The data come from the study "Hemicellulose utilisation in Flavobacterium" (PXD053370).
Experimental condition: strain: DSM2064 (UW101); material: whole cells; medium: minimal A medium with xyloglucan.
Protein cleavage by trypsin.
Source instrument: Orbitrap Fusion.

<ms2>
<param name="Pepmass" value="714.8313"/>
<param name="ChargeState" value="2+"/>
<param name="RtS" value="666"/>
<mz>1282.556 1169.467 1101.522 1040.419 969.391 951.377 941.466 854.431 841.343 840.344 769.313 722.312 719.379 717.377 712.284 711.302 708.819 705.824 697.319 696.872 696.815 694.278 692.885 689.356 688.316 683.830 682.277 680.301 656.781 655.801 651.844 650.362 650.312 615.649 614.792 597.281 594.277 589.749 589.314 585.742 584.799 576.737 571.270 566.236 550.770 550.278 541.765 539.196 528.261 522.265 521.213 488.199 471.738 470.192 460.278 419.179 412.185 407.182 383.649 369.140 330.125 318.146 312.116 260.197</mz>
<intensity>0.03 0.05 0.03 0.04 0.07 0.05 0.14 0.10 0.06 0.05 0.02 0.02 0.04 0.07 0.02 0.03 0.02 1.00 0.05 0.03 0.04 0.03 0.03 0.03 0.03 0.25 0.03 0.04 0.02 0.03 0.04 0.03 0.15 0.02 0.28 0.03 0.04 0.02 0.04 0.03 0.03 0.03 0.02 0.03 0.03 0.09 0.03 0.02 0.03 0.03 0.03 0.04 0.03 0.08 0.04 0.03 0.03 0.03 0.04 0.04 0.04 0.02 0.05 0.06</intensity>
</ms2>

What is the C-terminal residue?
Lysine, i.e. K.

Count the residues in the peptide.
Length: 13 residues.

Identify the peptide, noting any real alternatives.
EAEGTSHQEAELK, 0.99

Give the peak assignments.
260.197 → y2
460.278 → y4
589.314 → y5
717.377 → y6
854.431 → y7
941.466 → y8
550.278 → y10++
614.792 → y11++
650.312 → y12++
330.125 → b3
488.199 → b5
712.284 → b7
840.344 → b8
969.391 → b9
1040.419 → b10
1169.467 → b11
1282.556 → b12
541.765 → y10-NH3++
312.116 → b3-H2O
369.140 → b4-H2O
470.192 → b5-H2O
694.278 → b7-H2O
951.377 → b9-H2O
705.824 → precursor-H2O++